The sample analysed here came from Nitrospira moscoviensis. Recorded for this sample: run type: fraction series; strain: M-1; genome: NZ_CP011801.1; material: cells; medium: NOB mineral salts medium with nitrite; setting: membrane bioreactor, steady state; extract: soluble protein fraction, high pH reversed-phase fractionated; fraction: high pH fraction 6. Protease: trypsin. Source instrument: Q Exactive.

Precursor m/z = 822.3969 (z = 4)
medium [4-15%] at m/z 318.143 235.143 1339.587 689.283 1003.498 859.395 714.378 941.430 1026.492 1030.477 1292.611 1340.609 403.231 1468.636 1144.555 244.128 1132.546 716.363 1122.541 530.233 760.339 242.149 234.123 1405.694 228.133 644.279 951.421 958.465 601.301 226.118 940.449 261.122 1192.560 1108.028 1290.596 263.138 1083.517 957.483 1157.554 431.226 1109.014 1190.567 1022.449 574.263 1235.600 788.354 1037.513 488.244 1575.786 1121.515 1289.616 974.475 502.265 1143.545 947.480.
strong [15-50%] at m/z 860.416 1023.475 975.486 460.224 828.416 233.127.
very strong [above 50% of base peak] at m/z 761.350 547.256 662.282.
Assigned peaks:
y7: 761.350
y5: 547.256
y6: 662.282
y8: 860.416
y9: 1023.475
b9: 975.486
y4: 460.224
b8: 828.416
PY-28 internal: 233.127
PYG internal: 318.143
VY-28 internal: 235.143
y12: 1339.587
b7: 714.378
y17^2: 941.430
y19^2: 1026.492
b12: 1292.611
y13: 1468.636
DK internal: 244.128
b21^2: 1132.546
y10: 1122.541
y5-17: 530.233
QL internal: 242.149
b13: 1405.694
LN internal: 228.133
y6-18: 644.279
b9-17: 958.465
b6: 601.301
PY internal: 261.122
y20^2: 1108.028
VY internal: 263.138
b9-18: 957.483
PYGI internal: 431.226
b11: 1235.600
b9^2: 488.244
b15: 1575.786
b18^2: 974.475
PYGIA internal: 502.265
Sequence: GKTEGQLNFPYGIAVDKEGC(+57.02)VYVVDSGNNR, probability 99%
Monoisotopic mass: 3285.5724 Da
Share of listed intensity explained: 78%
Protein's organism: Nitrospira moscoviensis
Precursor neutral mass: 3285.558 Da
Residues the ladder does not order: G1-Q6, A14-V15, D16-K17, G19-C20, G27-R30